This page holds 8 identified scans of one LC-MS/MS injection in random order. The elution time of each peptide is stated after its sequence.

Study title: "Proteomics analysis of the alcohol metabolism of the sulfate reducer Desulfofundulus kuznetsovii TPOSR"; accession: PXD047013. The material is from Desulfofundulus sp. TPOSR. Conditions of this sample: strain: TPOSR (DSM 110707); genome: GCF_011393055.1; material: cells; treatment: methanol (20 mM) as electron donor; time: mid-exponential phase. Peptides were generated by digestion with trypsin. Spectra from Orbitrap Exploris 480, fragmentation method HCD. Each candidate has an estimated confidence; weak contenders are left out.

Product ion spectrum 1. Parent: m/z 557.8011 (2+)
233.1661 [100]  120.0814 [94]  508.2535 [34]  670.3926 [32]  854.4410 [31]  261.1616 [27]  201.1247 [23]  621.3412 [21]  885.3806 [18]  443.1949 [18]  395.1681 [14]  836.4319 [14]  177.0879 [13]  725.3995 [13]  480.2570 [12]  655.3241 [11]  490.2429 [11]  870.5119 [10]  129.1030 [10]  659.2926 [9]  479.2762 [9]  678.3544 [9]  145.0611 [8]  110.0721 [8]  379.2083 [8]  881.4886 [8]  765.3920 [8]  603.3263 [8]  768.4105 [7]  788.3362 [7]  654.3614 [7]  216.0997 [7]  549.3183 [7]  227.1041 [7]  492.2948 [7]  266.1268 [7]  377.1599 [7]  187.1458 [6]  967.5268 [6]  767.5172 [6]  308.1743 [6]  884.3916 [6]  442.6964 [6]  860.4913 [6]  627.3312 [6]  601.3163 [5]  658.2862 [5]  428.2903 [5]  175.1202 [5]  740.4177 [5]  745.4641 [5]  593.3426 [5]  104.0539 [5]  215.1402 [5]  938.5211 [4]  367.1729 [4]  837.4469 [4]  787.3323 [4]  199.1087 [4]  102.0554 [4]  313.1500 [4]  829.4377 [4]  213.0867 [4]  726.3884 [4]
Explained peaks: y2+ +SA at 177.0879 | y7+ at 654.3614 | y8+ +A at 725.3995 | y9+ +E at 854.4410 | y10+ +L at 967.5268 | b2+ +FL at 261.1616 | b6+ at 655.3241 | b7+ +I at 768.4105 | b8+ +L at 881.4886 | b9+ +G at 938.5211 | y3-H2O+ at 216.0997 | y9-H2O+ at 836.4319 | a2+ at 233.1661 | a6+ at 627.3312 | a7+ at 740.4177 | GS internal at 145.0611 | AGH internal at 266.1268 | GHI internal at 308.1743 | AGHI internal at 379.2083 | EAGH internal at 395.1681 | imm(E) at 102.0554 | imm(H) at 110.0721 | imm(F) at 120.0814
Sequences that fit:
- FLEAGHILGSA 99%
Retention time: 28.8 min

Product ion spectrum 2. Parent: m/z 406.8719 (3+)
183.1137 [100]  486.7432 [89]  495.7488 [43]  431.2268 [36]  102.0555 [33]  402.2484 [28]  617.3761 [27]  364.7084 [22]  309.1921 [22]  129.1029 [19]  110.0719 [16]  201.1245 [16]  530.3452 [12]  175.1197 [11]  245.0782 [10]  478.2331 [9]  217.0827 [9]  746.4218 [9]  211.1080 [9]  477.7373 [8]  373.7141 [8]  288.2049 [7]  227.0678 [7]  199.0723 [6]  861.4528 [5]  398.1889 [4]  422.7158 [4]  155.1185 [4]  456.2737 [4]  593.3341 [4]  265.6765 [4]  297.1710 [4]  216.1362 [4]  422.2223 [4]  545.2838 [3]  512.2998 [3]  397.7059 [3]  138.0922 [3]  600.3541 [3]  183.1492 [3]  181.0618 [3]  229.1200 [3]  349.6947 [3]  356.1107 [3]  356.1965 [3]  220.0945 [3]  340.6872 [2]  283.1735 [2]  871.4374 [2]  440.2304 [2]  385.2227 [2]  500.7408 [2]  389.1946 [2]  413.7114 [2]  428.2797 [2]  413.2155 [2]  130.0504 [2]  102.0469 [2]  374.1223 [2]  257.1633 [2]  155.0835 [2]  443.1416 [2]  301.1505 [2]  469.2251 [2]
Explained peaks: y1+ +R at 175.1197 | y2+ +L at 288.2049 | y3+ +N at 402.2484 | y4+ +K at 530.3452 | y4++ at 265.6765 | y5+ +S at 617.3761 | y5++ at 309.1921 | y6+ +E at 746.4218 | y6++ at 373.7141 | y7+ +D at 861.4528 | y7++ at 431.2268 | y8++ +E at 495.7488 | y9++ +V at 545.2838 | b2+ +EV at 229.1200 | y3-NH3+ at 385.2227 | y4-NH3++ at 257.1633 | y5-NH3+ at 600.3541 | y6-H2O++ at 364.7084 | y7-H2O++ at 422.2223 | y7-NH3++ at 422.7158 | y8-H2O++ at 486.7432 | b2-H2O+ at 211.1080 | a1+ at 102.0555 | a2+ at 201.1245 | ES-H2O internal at 199.0723 | SK internal at 216.1362 | ES internal at 217.0827 | ED-H2O internal at 227.0678 | ED internal at 245.0782 | EDE-H2O internal at 356.1107 | EDE internal at 374.1223
Sequences that fit:
- EVEDESKNLR 99%
Retention time: 9.0 min

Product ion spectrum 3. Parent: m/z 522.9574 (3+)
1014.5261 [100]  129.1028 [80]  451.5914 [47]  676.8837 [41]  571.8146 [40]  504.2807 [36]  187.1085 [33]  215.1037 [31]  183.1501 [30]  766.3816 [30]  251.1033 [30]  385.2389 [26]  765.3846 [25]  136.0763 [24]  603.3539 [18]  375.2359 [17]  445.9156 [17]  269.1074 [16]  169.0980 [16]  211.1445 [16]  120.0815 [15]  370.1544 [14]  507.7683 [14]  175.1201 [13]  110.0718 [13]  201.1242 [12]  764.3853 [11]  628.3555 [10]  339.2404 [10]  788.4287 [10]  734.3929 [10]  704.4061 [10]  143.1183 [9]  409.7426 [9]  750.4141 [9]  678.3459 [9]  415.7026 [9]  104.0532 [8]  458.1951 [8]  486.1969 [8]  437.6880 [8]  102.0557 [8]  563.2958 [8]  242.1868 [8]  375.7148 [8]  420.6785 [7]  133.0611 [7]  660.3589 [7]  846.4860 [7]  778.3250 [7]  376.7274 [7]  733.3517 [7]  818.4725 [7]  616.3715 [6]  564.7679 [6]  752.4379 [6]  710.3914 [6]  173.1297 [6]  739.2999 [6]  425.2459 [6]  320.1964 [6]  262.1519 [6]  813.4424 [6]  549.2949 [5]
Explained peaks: y1+ +R at 175.1201 | y2+ +S at 262.1519 | y3+ +L at 375.2359 | y4+ +E at 504.2807 | y5+ +V at 603.3539 | y7+ +GQ at 788.4287 | y9+ +PE at 1014.5261 | y9++ at 507.7683 | y10++ +K at 571.8146 | y11++ +L at 628.3555 | y12++ +P at 676.8837 | y12+++ at 451.5914 | y13++ +D at 734.3929 | b2+ +VD at 215.1037 | b4+ +PL at 425.2459 | y10-NH3++ at 563.2958 | a2+ at 187.1085 | PLK internal at 339.2404 | imm(E) at 102.0557
Sequences that fit:
- VDPLKPEGQVELSR 99%
Retention time: 19.7 min

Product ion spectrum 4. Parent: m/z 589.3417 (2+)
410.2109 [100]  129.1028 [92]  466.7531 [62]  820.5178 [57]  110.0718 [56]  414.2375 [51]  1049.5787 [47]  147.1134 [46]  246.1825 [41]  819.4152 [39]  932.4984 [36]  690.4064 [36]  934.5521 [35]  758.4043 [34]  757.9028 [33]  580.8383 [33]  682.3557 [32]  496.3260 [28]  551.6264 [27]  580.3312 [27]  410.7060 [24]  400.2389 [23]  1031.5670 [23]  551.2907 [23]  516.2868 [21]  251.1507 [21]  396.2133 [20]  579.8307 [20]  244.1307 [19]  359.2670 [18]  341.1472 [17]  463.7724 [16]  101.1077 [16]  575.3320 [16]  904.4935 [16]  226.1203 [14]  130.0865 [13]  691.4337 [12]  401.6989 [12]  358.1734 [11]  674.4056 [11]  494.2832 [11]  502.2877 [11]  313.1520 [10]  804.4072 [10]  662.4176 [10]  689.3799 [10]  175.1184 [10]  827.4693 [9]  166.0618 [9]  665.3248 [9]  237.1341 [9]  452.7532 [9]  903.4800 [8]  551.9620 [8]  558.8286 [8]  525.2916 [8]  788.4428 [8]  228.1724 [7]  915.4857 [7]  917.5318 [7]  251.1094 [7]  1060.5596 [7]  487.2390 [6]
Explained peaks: y1+ +K at 147.1134 | y2+ +V at 246.1825 | y3+ +L at 359.2670 | y4+ +H at 496.3260 | y8+ at 934.5521 | y9+ +D at 1049.5787 | y9++ at 525.2916 | b2+ +KD at 244.1307 | b3+ +N at 358.1734 | b6+ +PNI at 682.3557 | b7+ +H at 819.4152 | b7++ at 410.2109 | b8+ +L at 932.4984 | b8++ at 466.7531 | b9+ +V at 1031.5670 | b9++ at 516.2868 | y1-H2O+ at 129.1028 | y1-NH3+ at 130.0865 | y2-H2O+ at 228.1724 | y8-NH3+ at 917.5318 | b2-H2O+ at 226.1203 | b3-NH3+ at 341.1472 | b6-NH3+ at 665.3248 | b7-NH3++ at 401.6989 | a1+ at 101.1077 | precursor-H2O++ at 580.3312 | IH internal at 251.1507 | PNIHL internal at 575.3320 | PNIHLV internal at 674.4056 | imm(H) at 110.0718 | precursor-H2O++ 13C at 580.8383
Sequences that fit:
- KDNPNIHLVK 99%
Retention time: 11.7 min

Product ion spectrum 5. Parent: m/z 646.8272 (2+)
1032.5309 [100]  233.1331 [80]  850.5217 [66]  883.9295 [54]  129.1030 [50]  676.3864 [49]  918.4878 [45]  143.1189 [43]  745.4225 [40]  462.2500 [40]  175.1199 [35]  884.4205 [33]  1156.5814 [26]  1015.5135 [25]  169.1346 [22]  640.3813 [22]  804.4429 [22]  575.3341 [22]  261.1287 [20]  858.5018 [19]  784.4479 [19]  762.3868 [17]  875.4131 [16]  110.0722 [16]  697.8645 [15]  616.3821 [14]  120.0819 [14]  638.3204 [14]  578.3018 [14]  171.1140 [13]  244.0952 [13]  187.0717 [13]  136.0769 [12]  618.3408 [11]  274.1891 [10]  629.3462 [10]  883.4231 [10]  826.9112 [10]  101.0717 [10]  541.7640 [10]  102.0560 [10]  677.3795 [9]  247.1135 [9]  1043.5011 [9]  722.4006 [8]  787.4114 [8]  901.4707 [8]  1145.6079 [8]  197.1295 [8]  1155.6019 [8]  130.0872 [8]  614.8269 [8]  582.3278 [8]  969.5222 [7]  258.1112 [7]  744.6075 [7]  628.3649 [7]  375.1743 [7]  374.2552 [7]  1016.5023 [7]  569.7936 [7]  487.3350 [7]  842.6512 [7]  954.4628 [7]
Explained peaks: y1+ +R at 175.1199 | y2+ +V at 274.1891 | y4+ +GM at 462.2500 | y5+ +L at 575.3341 | y6+ +T at 676.3864 | y7+ +Q at 804.4429 | y8+ +N at 918.4878 | y9+ +N at 1032.5309 | y10+ +I at 1145.6079 | b2+ +M[+15.9949]I at 261.1287 | b3+ +N at 375.1743 | y7-NH3+ at 787.4114 | y8-NH3+ at 901.4707 | y9-NH3+ at 1015.5135 | b2-CH4SO+ at 197.1295 | a2+ at 233.1331 | precursor-CH4SO++ at 614.8269 | precursor-NH3++ at 638.3204 | imm(Q) at 101.0717
Sequences that fit:
- M[+15.9949]INNQTLGMVR 99%
Retention time: 20.0 min

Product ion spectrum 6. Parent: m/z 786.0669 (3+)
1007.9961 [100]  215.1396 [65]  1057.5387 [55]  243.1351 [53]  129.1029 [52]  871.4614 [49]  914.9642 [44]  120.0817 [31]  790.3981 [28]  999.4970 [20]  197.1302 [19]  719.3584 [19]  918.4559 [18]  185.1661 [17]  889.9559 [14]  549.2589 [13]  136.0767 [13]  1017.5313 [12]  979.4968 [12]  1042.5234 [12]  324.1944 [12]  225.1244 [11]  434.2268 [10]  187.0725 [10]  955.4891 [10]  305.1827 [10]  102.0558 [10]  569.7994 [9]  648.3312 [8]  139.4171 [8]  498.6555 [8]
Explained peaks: y3+ +ASK at 305.1827 | y4+ +E at 434.2268 | y5+ +D at 549.2589 | y6+ +V at 648.3312 | y7+ +A at 719.3584 | y8+ +A at 790.3981 | y9+ +Q at 918.4559 | y10+ +V at 1017.5313 | y17++ at 871.4614 | y18++ +S at 914.9642 | y19++ +E at 979.4968 | y20++ +G at 1007.9961 | y21++ +V at 1057.5387 | b2+ +EL at 243.1351 | y1-H2O+ at 129.1029 | y10-H2O+ at 999.4970 | b2-H2O+ at 225.1244 | b3-H2O+ at 324.1944 | a1+ at 102.0558 | a2+ at 215.1396 | GE internal at 187.0725
Sequences that fit:
- ELVGESPNGWKAAVQAAVDEASK 99%
Retention time: 39.2 min

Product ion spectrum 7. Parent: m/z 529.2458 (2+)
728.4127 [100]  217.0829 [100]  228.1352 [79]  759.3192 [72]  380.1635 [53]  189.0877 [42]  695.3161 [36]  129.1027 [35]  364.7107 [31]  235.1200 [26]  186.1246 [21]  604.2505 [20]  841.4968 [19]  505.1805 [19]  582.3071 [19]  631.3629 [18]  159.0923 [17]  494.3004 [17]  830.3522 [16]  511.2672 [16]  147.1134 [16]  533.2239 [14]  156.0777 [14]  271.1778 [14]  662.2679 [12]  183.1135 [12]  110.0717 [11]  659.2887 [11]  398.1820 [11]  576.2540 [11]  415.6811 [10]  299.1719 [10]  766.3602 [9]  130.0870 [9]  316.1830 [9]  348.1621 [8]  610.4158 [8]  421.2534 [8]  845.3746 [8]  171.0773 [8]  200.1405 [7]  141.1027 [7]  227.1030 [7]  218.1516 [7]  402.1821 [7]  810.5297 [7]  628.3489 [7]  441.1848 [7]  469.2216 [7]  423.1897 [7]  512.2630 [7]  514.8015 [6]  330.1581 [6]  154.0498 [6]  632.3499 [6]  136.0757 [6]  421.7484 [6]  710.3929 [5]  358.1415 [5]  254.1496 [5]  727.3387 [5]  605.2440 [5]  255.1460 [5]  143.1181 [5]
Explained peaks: y1+ +H at 156.0777 | y2+ +V at 255.1460 | y3+ +M[+15.9949] at 402.1821 | y4+ +M at 533.2239 | y5+ +E at 662.2679 | y6+ +P at 759.3192 | y6++ at 380.1635 | y7+ +A at 830.3522 | y7++ at 415.6811 | b3+ +AGV at 228.1352 | b4+ +A at 299.1719 | y4-CH4SO+ at 469.2216 | y6-CH4SO+ at 695.3161 | y6-CH4SO++ at 348.1621 | y7-CH4SO+ at 766.3602 | a3+ at 200.1405 | a4+ at 271.1778 | PEM internal at 358.1415 | PEMM[+15.9949] internal at 505.1805 | PEMM[+15.9949]V internal at 604.2505 | imm(H) at 110.0717
Sequences that fit:
- AGVAPEMM[+15.9949]VH 95%
- AGVAPEM[+15.9949]MVH 5%
Retention time: 15.9 min

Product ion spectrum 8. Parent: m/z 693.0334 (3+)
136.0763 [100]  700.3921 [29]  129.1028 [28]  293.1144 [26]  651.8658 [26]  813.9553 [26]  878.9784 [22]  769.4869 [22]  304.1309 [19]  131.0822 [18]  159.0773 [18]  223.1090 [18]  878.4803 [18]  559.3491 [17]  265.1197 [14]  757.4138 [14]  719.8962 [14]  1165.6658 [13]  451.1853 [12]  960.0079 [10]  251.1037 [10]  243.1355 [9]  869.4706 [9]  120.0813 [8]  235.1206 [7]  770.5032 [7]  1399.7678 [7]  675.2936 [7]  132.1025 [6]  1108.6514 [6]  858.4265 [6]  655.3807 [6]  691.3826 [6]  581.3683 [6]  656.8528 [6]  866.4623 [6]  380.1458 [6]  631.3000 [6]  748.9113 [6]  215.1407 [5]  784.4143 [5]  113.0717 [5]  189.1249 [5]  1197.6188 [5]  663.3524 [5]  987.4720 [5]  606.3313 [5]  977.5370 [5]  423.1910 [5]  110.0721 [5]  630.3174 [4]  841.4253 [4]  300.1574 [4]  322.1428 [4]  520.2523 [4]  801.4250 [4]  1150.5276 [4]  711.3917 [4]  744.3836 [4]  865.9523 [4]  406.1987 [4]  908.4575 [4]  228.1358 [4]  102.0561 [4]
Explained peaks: y1+ +L at 132.1025 | y2+ +G at 189.1249 | y5+ +KLE at 559.3491 | y7+ +PI at 769.4869 | y10+ +PNQ at 1108.6514 | y11+ +G at 1165.6658 | y12++ +H at 651.8658 | y13+ +P at 1399.7678 | y13++ at 700.3921 | y14++ +N at 757.4138 | y15++ +I at 813.9553 | y16++ +E at 878.4803 | y17++ +Y at 960.0079 | b2+ +AS at 159.0773 | b3+ +Y at 322.1428 | b4+ +E at 451.1853 | y3-H2O+ at 300.1574 | y13-H2O++ at 691.3826 | y16-H2O++ at 869.4706 | b3-H2O+ at 304.1309 | a2+ at 131.0822 | a4+ at 423.1910 | EI-CO internal at 215.1407 | SY-CO internal at 223.1090 | IN internal at 228.1358 | PH internal at 235.1206 | EI internal at 243.1355 | SY internal at 251.1037 | YE-CO internal at 265.1197 | YE internal at 293.1144 | SYE internal at 380.1458 | YEI internal at 406.1987 | PIKLE internal at 581.3683 | PHGPNQ internal at 631.3000 | imm(E) at 102.0561 | imm(H) at 110.0721 | imm(Y) at 136.0763 | y16++ 13C at 878.9784
Sequences that fit:
- ASYEINPHGPNQPIKLEGL 99%
Retention time: 28.6 min